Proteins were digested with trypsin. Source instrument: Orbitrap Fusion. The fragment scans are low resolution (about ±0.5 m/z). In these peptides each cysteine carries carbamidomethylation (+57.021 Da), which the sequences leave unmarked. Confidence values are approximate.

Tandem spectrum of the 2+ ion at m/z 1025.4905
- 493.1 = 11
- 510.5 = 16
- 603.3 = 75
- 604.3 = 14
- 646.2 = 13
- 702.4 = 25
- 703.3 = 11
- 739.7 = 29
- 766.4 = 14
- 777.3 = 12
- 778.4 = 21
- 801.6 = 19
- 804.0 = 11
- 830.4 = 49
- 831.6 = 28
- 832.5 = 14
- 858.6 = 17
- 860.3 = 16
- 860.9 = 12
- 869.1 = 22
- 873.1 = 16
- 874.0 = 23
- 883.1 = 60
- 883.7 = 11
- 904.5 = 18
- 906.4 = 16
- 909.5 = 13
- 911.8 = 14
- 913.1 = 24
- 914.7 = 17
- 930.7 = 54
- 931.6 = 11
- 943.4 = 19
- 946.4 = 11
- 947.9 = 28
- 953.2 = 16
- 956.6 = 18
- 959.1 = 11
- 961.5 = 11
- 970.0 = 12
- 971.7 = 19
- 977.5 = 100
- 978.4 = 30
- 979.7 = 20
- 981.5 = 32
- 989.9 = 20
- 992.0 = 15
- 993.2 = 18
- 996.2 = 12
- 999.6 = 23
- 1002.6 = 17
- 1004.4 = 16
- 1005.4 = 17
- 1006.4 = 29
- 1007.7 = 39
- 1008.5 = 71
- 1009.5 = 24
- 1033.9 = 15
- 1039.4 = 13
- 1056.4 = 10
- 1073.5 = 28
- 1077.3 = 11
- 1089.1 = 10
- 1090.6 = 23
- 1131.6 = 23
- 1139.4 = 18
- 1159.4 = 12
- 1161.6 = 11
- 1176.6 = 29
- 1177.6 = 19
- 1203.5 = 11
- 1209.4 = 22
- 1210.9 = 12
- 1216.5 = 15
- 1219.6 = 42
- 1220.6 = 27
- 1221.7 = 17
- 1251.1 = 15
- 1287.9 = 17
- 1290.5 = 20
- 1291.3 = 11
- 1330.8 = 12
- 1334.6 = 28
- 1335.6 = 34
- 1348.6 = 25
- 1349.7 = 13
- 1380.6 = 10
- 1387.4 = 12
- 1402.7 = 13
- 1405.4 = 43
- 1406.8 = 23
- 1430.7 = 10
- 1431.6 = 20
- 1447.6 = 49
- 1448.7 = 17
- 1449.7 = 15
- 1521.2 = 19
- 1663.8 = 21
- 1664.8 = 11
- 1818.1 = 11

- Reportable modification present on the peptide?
  No, none to report.

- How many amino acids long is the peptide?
  A total of 20 residues.

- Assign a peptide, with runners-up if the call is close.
  GVETGSNADEIFQVNTGPSK, probability 99%

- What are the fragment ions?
  y6 603.3 | y6 13C 604.3 | y7 702.4 | y7 13C 703.3 | y15 2+ 804.0 | y8 830.4 | y17 2+ 883.1 | b10-NH3 943.4 | y9 977.5 | y9 13C 978.4 | b11-NH3 1056.4 | b11 1073.5 | y10 1090.6 | b12-NH3 1203.5 | y11 1219.6 | y12 1334.6 | b13 1348.6 | b13 13C 1349.7 | b14 1447.6 | b14 13C 1448.7 | y16 1663.8 | y16 13C 1664.8

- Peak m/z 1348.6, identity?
  The peak at m/z 1348.6 is the ion b13, which here means the first 13 residues (GVETGSNADEIFQ), charge 1+.